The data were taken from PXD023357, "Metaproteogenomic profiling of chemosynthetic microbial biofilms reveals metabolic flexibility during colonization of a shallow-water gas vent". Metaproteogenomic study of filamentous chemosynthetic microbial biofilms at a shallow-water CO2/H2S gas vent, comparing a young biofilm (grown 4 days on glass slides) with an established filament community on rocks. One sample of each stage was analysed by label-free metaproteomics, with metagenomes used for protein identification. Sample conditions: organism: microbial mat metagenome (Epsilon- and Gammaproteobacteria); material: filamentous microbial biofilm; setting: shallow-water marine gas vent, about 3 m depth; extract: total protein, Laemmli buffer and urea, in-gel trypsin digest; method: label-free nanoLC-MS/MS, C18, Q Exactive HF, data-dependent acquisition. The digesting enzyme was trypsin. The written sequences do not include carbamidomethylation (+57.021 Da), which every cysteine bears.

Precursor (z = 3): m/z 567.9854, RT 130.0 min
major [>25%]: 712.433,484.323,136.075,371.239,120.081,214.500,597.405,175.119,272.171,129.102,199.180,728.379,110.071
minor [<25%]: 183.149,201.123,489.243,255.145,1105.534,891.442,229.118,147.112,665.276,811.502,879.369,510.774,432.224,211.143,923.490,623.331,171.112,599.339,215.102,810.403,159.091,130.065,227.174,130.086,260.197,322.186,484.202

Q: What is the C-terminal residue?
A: Arginine [R].

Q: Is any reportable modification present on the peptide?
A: None to report.

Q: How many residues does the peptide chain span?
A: Residues: 14.

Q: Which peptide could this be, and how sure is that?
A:
* LIKEDEYVDLIVPR [0.99]

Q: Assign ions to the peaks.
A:
136.075 → imm. Y
175.119 → y1+
199.180 → a2+
201.123 → DL-CO internal
215.102 → VD internal
227.174 → b2+
229.118 → DL internal
255.145 → y2-NH3+
272.171 → y2+
371.239 → y3+
597.405 → y5+
599.339 → b5+
712.433 → y6+
728.379 → b6+
811.502 → y7+
891.442 → b7+
1105.534 → b9+

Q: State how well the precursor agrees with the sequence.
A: m/z (calc) = 567.9856; error = -0.3 ppm.

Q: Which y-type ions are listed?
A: y1, y2, y3, y5, y6 and y7.

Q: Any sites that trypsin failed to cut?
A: The enzyme failed to cut after K3, giving a count of 1.